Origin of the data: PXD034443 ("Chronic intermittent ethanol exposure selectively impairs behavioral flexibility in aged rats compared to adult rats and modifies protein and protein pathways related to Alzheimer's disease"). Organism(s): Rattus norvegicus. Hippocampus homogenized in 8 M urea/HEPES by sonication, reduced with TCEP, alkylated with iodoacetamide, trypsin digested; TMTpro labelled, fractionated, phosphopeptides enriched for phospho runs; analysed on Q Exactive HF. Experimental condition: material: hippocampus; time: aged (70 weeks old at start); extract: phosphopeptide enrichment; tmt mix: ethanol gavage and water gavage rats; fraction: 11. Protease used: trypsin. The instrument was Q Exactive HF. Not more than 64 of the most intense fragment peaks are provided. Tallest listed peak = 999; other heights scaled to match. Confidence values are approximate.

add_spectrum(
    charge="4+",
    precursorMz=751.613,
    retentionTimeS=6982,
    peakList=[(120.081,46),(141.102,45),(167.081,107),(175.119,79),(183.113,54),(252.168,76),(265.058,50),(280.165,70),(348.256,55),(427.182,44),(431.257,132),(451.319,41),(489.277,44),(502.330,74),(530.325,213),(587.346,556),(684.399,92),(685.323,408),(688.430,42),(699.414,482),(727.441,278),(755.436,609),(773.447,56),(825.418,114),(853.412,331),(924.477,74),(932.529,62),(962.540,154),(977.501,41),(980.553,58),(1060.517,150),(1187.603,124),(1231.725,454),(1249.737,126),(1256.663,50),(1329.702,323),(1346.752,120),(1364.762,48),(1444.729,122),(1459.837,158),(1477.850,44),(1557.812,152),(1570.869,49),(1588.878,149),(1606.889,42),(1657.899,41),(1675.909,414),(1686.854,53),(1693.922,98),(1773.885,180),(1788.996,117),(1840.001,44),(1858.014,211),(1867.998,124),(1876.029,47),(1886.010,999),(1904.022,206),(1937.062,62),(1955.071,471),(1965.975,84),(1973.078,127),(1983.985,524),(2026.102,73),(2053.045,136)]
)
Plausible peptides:
* [TMTpro]-GS[Phospho]VGPAPS[Phospho]LSELDLRPPS[Phospho]PINLSR - probable, 85%
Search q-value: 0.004
Source protein: Proline-rich transmembrane protein 3 (Prrt3, D3ZWQ0)
Residues: 787-810
Neutral mass: 3002.423 Da
Annotation:
y1: 175.119
y4: 489.277
y6: 699.414
y9: 1060.517
y11: 1329.702
y12: 1444.729
y13: 1557.812
y14: 1686.854
y15: 1773.885
b4: 685.323
b6: 853.412
y9-98: 962.540
y11-98: 1231.725
y12-98: 1346.752
y13-98: 1459.837
y14-98: 1588.878
y15-98: 1675.909
y16-98: 1788.996
y18-98: 2053.045
b2-98: 431.257
b3-98: 530.325
b4-98: 587.346
b5-98: 684.399
b6-98: 755.436
a6: 825.418
int PS[Phospho]: 265.058